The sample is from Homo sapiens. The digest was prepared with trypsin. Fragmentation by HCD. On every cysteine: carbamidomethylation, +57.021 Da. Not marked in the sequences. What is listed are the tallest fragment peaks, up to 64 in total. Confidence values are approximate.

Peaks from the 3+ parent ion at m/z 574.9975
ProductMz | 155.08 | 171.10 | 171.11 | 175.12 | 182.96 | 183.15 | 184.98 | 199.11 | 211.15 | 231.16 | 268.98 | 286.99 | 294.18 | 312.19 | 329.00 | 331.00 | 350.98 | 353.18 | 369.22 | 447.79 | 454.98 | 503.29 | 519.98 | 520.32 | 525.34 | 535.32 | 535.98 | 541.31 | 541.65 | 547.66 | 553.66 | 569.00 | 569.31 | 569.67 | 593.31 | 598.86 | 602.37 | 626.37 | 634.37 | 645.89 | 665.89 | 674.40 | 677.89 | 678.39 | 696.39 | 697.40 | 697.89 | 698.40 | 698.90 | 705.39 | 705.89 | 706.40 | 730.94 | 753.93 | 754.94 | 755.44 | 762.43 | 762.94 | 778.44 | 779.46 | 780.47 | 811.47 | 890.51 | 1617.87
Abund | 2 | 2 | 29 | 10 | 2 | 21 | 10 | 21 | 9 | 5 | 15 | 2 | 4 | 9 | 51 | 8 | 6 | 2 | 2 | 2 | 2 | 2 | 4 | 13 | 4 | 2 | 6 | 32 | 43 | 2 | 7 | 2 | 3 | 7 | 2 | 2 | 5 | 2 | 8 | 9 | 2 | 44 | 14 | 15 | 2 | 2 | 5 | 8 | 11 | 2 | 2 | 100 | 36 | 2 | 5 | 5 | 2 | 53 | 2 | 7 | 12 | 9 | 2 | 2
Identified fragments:
mz,ion
175.12,y1 +R
780.47,y7
525.34,y9^2 +LR
598.86,y10^2 +M[+15.9949]
634.37,y11^2 +A
677.89,y12^2 +S
706.40,y13^2 +G
762.94,y14^2 +L
811.47,y15^2 +P
541.31,y15^3
199.11,b2 +TP
312.19,b3 +L
369.22,b4 +G
602.37,y11-CH4SO^2
645.89,y12-CH4SO^2
674.40,y13-CH4SO^2
730.94,y14-CH4SO^2
753.93,y14-H2O^2
779.46,y15-CH4SO^2
294.18,b3-H2O
171.11,a2
553.66,p-CH4SO^3
569.00,p-H2O^3
183.15,internal PL-CO
211.15,internal PL
541.65,y15^3 isotope
678.39,y12^2 isotope
Peptide matches:
#1 TPLGSAM[+15.9949]LRPNPILAR (confidence 0.99)
Mods: oxidation on M7 | Formula: C75H131N23O21S | Intensity explained: 72% | Bond coverage: 9 of 15 | Protein match: NF-kappa-B inhibitor beta (NFKBIB, Q15653)